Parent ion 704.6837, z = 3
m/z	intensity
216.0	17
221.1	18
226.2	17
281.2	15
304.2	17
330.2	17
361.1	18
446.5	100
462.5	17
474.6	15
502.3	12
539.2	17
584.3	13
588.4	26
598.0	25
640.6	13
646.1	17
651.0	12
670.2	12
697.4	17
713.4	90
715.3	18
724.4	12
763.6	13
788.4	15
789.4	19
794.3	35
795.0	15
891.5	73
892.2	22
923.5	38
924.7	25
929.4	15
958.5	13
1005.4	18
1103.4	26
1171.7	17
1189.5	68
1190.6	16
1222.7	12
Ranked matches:
1. NKEEVLPLPSNPPFMDER | 0.90
PTMs: none | Chemical formula: C93H146N24O30S | Monoisotopic mass: 2111.0357 Da | Precursor neutral mass: 2111.029 Da | Order taken from the database: N1-L6, P7-L8, P9-S10, F14-D16, E17-R18
Labelled peaks: 226.2 (b2-NH3), 304.2 (y2), 446.5 (y7++), 462.5 (b8++), 651.0 (b12-H2O++), 697.4 (y5), 713.4 (b6), 794.3 (y6), 891.5 (y7), 923.5 (b8), 1005.4 (y8), 1189.5 (y10), 1190.6 (y10 iso1)

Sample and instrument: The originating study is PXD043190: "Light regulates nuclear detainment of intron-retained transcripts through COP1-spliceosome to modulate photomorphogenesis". Derived from Arabidopsis thaliana. Sample details: genotype: DCS5 overexpression (YFP tag); treatment: immunoprecipitation bait DCS5 (YFP tag). Proteins were proteolysed with trypsin. Instrument: Orbitrap Fusion (fragmentation by HCD). Expect fragment mass errors of up to 0.5 m/z.